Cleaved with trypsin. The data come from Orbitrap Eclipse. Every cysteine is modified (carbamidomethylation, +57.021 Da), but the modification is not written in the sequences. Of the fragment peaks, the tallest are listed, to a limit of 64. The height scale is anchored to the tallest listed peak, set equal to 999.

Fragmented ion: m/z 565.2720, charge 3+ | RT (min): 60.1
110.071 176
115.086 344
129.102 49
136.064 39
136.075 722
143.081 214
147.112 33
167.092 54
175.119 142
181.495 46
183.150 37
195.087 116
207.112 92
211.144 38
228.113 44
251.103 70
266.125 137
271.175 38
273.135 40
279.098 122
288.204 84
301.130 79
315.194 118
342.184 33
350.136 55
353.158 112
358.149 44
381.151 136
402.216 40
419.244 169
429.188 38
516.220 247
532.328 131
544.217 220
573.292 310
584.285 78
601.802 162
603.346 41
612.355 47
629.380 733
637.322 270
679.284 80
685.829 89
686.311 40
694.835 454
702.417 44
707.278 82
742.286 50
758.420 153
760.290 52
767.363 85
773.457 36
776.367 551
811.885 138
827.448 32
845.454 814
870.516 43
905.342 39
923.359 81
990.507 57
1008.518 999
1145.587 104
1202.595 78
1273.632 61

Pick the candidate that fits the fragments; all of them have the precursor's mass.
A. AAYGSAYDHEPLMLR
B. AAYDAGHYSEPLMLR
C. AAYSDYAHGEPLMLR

It is B, AAYDAGHYSEPLMLR. The b and y ions that match come to 11 for A, 19 for B and 11 for C.

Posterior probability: 99%
Assigned peaks: {"immonium H": 110.071, "a2": 115.086, "immonium Y": 136.075, "b2": 143.081, "internal GH-CO": 167.092, "y1": 175.119, "internal PL-CO": 183.150, "internal GH": 195.087, "internal PL": 211.144, "internal YS": 251.103, "internal AGH": 266.125, "y2-NH3": 271.175, "internal HY-CO": 273.135, "internal YD": 279.098, "y2": 288.204, "internal HY": 301.130, "y5++": 315.194, "internal PLM": 342.184, "internal AYD": 350.136, "internal GHY": 358.149, "internal DAGH": 381.151, "y3-NH3": 402.216, "y3": 419.244, "internal AGHY": 429.188, "y4": 532.328, "y9++": 573.292, "y10++": 601.802, "y5-NH3": 612.355, "y5": 629.380, "y11++": 637.322, "y12-H2O++": 685.829, "y12++": 694.835, "y6": 758.420, "y13-H2O++": 767.363, "y13++": 776.367, "y14++": 811.885, "y7-H2O": 827.448, "y7": 845.454, "y8-H2O": 990.507, "y8": 1008.518, "y9": 1145.587, "y10": 1202.595, "y11": 1273.632}